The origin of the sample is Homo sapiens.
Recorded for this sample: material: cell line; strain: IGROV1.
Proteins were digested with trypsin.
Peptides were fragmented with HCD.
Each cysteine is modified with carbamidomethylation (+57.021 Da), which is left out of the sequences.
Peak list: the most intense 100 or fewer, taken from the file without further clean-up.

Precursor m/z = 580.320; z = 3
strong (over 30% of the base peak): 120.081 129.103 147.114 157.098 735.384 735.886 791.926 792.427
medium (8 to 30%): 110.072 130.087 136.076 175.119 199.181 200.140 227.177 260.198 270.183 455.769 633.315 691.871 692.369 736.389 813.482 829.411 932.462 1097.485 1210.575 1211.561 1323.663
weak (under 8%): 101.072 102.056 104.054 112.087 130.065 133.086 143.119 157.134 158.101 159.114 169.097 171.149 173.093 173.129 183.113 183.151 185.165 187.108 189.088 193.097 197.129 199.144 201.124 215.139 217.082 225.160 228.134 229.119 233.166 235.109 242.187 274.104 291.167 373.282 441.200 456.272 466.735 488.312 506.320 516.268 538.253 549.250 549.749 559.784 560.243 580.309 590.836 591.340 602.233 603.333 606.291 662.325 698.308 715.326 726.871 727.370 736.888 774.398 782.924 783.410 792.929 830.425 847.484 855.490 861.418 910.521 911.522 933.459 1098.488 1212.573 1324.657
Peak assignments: 147.114 -> y1, 260.198 -> y2, 373.282 -> y3, 488.312 -> y4, 603.333 -> y5, 813.482 -> y7, 910.521 -> y8, 455.769 -> y8^2, 590.836 -> y10^2, 691.871 -> y12^2, 735.384 -> y13^2, 791.926 -> y14^2, 157.098 -> b1, 270.183 -> b2, 829.411 -> b7, 130.087 -> y1-NH3, 726.871 -> y13-NH3^2, 782.924 -> y14-H2O^2, 783.410 -> y14-NH3^2, 129.103 -> a1, 242.187 -> a2, 173.129 -> int(LS-CO), 183.113 -> int(LS-H2O), 199.181 -> int(LI-CO), 201.124 -> int(LS), 227.177 -> int(LI), 229.119 -> int(ID), 441.200 -> int(PIDD), 538.253 -> int(PPIDD), 112.087 -> imm R-NH3, 158.101 -> b1 isotope, 456.272 -> y8^2 isotope, 591.340 -> y10^2 isotope, 692.369 -> y12^2 isotope, 727.370 -> y13-NH3^2 isotope, 735.886 -> y13^2 isotope, 736.389 -> y13^2 2nd isotope, 736.888 -> y13^2 3rd isotope, 792.427 -> y14^2 isotope, 792.929 -> y14^2 2nd isotope, 911.522 -> y8 isotope
Assignment: (+43.01)-LLSSDRNPPIDDLIK
Confidence: 0.99
Modifications: carbamylation on the N-terminus
Theoretical neutral mass: 1737.9261 Da
Explained intensity: 63%
Cleavages seen: 11 of 14
Neutral mass: 1737.938 Da
Order not shown by the fragments: S4-D5, R6-N7, P9-I10